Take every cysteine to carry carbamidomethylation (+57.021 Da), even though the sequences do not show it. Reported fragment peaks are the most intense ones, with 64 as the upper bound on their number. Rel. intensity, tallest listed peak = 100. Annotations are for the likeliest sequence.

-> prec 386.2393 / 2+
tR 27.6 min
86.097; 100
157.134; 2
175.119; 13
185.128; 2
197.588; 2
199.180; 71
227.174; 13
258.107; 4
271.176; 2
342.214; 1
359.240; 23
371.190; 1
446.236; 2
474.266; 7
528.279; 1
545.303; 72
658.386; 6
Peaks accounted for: 175.119 -> y1 +R, 359.240 -> y3 +AI, 474.266 -> y4 +D, 545.303 -> y5 +A, 658.386 -> y6 +I, 227.174 -> b2 +LI, 271.176 -> y2-NH3, 342.214 -> y3-NH3, 528.279 -> y5-NH3, 199.180 -> a2, 157.134 -> internal-IA-CO, 185.128 -> internal-IA, 258.107 -> internal-ADA, 371.190 -> internal-IADA, 86.097 -> L/I immonium
First choice: LIADAIR
Posterior probability: 99%
Modifications: none | Theoretical neutral mass: 770.4650 Da | Matched intensity: 99% | Backbone bonds with an ion: 5 of 6 | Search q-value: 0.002 | Protein: Uncharacterized protein (SMACR_00823, A0A8S9A2A6) | Species: Sordaria macrospora | Order taken from the database: A5-I6

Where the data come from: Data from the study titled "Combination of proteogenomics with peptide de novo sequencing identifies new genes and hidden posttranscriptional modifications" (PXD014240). Sampled organism(s): Sordaria macrospora. Sample conditions: strain: R19027 (wild type); genotype: wild type; genome: PRJNA391581; material: mycelium; time: 7 days; medium: BMM liquid medium; method: trypsin digestion, pH 8. The proteins were cleaved with trypsin.